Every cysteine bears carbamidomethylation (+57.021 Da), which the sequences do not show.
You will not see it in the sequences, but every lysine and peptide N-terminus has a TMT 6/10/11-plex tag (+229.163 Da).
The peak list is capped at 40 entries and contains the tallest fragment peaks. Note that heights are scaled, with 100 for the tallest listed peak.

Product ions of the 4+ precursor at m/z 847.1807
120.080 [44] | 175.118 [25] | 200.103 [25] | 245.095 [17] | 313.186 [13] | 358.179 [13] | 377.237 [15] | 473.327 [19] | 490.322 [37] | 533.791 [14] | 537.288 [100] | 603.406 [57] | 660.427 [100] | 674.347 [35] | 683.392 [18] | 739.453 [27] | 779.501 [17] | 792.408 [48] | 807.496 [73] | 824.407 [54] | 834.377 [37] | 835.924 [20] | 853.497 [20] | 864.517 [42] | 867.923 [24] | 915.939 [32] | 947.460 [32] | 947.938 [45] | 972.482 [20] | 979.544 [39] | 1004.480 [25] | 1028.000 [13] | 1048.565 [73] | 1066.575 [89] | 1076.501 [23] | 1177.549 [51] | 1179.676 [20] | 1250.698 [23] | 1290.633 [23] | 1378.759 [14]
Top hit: FLLGFGN[+0.9840]SLAQICSPM[+15.9949]LLTELCHPQHR [secure]
Elemental formula: C147[13C]4H238N39[15N]O42S3; Theoretical neutral mass: 3384.6984 Da; Precursor error: -1.4 ppm; Matched intensity: 91%; Bond coverage: 21 of 26; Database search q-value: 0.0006; Source protein: Major facilitator superfamily (MFS) profile domain-containing protein (CTHT_0057310, G0SCI1); Species: Chaetomium thermophilum; Order not shown by the fragments: L9-A10, P15-L17, P24-H26
Ions assigned:
120.080  imm F
175.118  y(1)
200.103  int(AQ)
245.095  int(PM[+15.9949])
313.186  int(LAQ)
358.179  int(PM[+15.9949]L)
377.237  b(1)
490.322  b(2)
537.288  y(4)
603.406  b(3)
660.427  b(4)
674.347  y(5)
779.501  a(5)
792.408  y(13)-CH4SO²⁺
807.496  b(5)
824.407  y(13)²⁺
834.377  y(6)
835.924  y(14)-CH4SO²⁺
864.517  b(6)
867.923  y(14)²⁺
915.939  y(15)-CH4SO²⁺
947.460  y(7)
947.938  y(15)²⁺
972.482  y(16)-CH4SO²⁺
979.544  b(7)
1004.480  y(16)²⁺
1048.565  b(8)-H2O
1066.575  b(8)
1076.501  y(8)
1177.549  y(9)
1250.698  b(10)
1290.633  y(10)
1378.759  b(11)

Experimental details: The analysed material came from Thermochaetoides thermophila. Experimental condition: strain: CGMCC 3.17990; material: mycelium; medium: CCM medium; time: 3 days growth; temperature: 30, 50 and 55 °C mixed in one TMT set; fraction: 7. The proteins were cleaved with trypsin. Instrument: Q Exactive Plus; fragmentation: HCD.